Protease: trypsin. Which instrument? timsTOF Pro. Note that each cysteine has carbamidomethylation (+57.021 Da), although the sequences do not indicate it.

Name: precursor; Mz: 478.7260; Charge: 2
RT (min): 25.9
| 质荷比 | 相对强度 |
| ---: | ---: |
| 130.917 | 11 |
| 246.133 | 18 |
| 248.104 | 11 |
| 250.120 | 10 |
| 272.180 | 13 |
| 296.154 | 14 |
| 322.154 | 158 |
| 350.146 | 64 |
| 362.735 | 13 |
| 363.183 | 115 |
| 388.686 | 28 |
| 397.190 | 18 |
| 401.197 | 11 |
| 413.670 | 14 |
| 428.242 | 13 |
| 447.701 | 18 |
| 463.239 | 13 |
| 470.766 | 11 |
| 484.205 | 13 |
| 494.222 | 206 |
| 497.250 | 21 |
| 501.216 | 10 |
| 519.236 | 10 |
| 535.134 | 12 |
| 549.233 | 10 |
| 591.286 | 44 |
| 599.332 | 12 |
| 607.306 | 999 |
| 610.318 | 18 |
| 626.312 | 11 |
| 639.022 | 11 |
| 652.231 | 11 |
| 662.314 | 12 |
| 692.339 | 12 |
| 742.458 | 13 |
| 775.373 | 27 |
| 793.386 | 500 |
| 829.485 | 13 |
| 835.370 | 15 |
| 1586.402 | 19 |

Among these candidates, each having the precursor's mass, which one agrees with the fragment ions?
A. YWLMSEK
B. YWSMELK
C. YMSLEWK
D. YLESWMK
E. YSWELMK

A - YWLMSEK. The matched b and y ions number 5 for A, 3 for B, 1 for C, 1 for D and 1 for E.

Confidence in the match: secure
Explained peaks:
322.154  a2
350.146  b2
363.183  y3
388.686  y6-NH3²⁺
397.190  y6²⁺
494.222  y4
607.306  y5
775.373  y6-H2O
793.386  y6